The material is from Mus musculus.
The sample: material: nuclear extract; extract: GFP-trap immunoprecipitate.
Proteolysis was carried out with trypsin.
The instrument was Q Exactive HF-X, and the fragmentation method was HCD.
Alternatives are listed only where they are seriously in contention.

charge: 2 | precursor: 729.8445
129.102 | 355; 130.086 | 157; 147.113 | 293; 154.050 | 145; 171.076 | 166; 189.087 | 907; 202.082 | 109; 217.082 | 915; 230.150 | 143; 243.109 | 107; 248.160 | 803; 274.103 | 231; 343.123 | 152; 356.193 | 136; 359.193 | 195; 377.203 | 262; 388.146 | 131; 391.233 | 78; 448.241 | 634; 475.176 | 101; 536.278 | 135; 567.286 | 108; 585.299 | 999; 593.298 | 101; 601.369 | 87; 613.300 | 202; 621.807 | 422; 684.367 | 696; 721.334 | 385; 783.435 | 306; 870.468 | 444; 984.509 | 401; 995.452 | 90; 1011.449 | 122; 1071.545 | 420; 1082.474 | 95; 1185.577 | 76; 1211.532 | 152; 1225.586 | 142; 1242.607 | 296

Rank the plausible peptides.
SEGNSNSVVHAETK (confidence 99%)

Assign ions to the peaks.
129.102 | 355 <y(1)-H2O>; 130.086 | 157 <y(1)-NH3>; 147.113 | 293 <y(1)>; 154.050 | 145 <unassigned>; 171.076 | 166 <unassigned>; 189.087 | 907 <a(2)>; 202.082 | 109 <NS internal>; 217.082 | 915 <b(2)>; 230.150 | 143 <y(2)-H2O>; 243.109 | 107 <unassigned>; 248.160 | 803 <y(2)>; 274.103 | 231 <b(3)>; 343.123 | 152 <unassigned>; 356.193 | 136 <unassigned>; 359.193 | 195 <y(3)-H2O>; 377.203 | 262 <y(3)>; 388.146 | 131 <b(4)>; 391.233 | 78 <unassigned>; 448.241 | 634 <y(4)>; 475.176 | 101 <b(5)>; 536.278 | 135 <y(10)++>; 567.286 | 108 <y(5)-H2O>; 585.299 | 999 <y(5)>; 593.298 | 101 <y(11)++>; 601.369 | 87 <unassigned>; 613.300 | 202 <y(12)-NH3++>; 621.807 | 422 <y(12)++>; 684.367 | 696 <y(6)>; 721.334 | 385 <parent-NH3++>; 783.435 | 306 <y(7)>; 870.468 | 444 <y(8)>; 984.509 | 401 <y(9)>; 995.452 | 90 <unassigned>; 1011.449 | 122 <b(10)>; 1071.545 | 420 <y(10)>; 1082.474 | 95 <unassigned>; 1185.577 | 76 <y(11)>; 1211.532 | 152 <b(12)>; 1225.586 | 142 <y(12)-NH3>; 1242.607 | 296 <y(12)>

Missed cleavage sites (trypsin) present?
None were missed.

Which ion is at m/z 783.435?
The annotation at m/z 783.435 is y(7), which stands for the last 7 residues (VVHAETK), charge 1+.